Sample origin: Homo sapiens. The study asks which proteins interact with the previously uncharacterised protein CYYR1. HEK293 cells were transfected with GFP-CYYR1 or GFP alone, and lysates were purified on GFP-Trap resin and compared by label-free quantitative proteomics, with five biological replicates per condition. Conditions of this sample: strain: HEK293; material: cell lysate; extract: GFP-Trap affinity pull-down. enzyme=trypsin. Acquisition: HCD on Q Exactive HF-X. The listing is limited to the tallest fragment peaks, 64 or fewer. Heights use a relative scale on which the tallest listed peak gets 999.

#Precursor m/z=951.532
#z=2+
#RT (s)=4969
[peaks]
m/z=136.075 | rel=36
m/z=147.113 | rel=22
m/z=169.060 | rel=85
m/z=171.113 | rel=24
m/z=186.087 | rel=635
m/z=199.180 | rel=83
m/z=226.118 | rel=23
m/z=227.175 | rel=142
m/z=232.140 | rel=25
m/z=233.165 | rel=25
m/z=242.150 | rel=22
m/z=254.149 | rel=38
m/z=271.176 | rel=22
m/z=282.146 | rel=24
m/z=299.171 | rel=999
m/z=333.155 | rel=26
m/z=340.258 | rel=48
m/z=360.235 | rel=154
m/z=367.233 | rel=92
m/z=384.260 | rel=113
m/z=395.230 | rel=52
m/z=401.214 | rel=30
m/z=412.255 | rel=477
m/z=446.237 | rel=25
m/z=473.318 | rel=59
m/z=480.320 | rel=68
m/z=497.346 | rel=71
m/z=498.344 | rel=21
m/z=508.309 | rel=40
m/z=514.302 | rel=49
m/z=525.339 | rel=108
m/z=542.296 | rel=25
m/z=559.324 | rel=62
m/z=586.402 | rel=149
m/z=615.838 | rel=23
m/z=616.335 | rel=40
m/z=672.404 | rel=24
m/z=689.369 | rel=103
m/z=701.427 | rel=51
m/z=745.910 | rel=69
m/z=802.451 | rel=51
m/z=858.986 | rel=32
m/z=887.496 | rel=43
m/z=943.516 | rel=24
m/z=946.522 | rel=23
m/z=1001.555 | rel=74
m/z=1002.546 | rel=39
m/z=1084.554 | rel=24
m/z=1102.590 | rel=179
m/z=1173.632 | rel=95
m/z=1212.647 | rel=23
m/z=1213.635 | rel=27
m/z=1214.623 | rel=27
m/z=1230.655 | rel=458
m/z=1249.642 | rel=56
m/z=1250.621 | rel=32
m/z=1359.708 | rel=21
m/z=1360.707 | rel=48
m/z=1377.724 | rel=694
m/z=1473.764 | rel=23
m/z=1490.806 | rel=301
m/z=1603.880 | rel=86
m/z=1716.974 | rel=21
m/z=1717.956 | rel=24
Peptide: GQLLIFGATNWDLIGRK (99%)
Formula: C88H140N24O23
Bond coverage: 13 of 16
Measured neutral mass: 1901.049 Da
Order taken from the database: G1-Q2, N10-W11, G15-R16
Identified fragments:
- y1, 147.113
- b2-NH3, 169.060
- internal IG, 171.113
- b2, 186.087
- internal LL-CO, 199.180
- internal LL, 227.175
- internal QL, 242.150
- a3, 271.176
- b3-NH3, 282.146
- b3, 299.171
- internal LLI, 340.258
- y3, 360.235
- a4, 384.260
- b4-NH3, 395.230
- b4, 412.255
- y4, 473.318
- a5, 497.346
- b5-NH3, 508.309
- b5, 525.339
- y5, 586.402
- y11²⁺, 615.838
- b6, 672.404
- y12²⁺, 689.369
- y6, 701.427
- y13²⁺, 745.910
- y14²⁺, 802.451
- y15²⁺, 858.986
- y8, 1001.555
- y9, 1102.590
- y10, 1173.632
- y11-H2O, 1212.647
- y11-NH3, 1213.635
- y11, 1230.655
- y12-H2O, 1359.708
- y12-NH3, 1360.707
- y12, 1377.724
- y13-NH3, 1473.764
- y13, 1490.806
- y14, 1603.880
- y15, 1716.974